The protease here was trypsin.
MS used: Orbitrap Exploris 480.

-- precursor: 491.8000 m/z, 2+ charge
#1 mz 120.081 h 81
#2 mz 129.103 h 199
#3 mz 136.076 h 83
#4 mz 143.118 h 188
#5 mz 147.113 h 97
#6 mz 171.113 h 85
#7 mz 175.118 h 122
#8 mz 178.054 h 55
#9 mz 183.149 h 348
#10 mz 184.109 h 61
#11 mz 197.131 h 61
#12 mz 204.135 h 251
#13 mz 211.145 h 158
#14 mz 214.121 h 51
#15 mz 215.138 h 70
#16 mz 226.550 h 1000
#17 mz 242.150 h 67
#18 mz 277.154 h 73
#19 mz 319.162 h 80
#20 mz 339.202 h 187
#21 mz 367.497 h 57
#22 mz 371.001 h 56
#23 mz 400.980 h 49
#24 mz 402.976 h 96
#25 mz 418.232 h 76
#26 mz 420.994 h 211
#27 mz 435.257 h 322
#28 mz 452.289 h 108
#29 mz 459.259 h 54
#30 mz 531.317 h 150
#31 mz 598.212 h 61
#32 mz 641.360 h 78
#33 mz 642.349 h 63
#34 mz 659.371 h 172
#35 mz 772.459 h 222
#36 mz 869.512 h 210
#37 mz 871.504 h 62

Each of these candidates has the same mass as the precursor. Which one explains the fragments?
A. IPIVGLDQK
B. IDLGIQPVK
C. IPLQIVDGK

Selected: C, IPLQIVDGK. b and y ions matched in the spectrum: 6 for A, 3 for B and 11 for C.

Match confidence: high
Assignments: 129.103 = y1-18; 147.113 = y1; 183.149 = a2; 204.135 = y2; 211.145 = b2; 242.150 = LQ internal; 319.162 = y3; 339.202 = PLQ internal; 418.232 = y4; 435.257 = y8^2; 452.289 = b4; 531.317 = y5; 641.360 = y6-18; 642.349 = y6-17; 659.371 = y6; 772.459 = y7; 869.512 = y8